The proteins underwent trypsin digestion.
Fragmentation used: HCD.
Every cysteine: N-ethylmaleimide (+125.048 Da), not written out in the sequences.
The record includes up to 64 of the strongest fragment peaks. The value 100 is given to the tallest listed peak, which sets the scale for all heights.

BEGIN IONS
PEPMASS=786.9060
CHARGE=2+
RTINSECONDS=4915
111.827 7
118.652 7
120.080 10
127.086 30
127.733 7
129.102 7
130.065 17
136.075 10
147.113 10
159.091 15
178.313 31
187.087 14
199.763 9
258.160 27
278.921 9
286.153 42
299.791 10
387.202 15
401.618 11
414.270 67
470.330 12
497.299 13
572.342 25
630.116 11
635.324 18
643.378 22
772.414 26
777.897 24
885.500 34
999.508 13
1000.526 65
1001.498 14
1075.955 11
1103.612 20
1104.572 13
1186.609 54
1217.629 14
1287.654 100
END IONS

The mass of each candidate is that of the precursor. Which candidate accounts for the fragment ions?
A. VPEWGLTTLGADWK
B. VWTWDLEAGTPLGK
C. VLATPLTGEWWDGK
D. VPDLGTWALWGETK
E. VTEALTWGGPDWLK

Answer B: VWTWDLEAGTPLGK. Matched b and y ions stand at 1 for A, 11 for B, 1 for C, 1 for D and 2 for E.

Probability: 0.99
Annotation:
- 129.102: y1-H2O
- 147.113: y1
- 159.091: W immonium
- 258.160: a2
- 286.153: b2
- 387.202: b3
- 414.270: y4
- 497.299: y5-H2O
- 572.342: y6
- 635.324: y12-H2O++
- 643.378: y7
- 772.414: y8
- 777.897: parent-H2O++
- 885.500: y9
- 1000.526: y10
- 1186.609: y11
- 1287.654: y12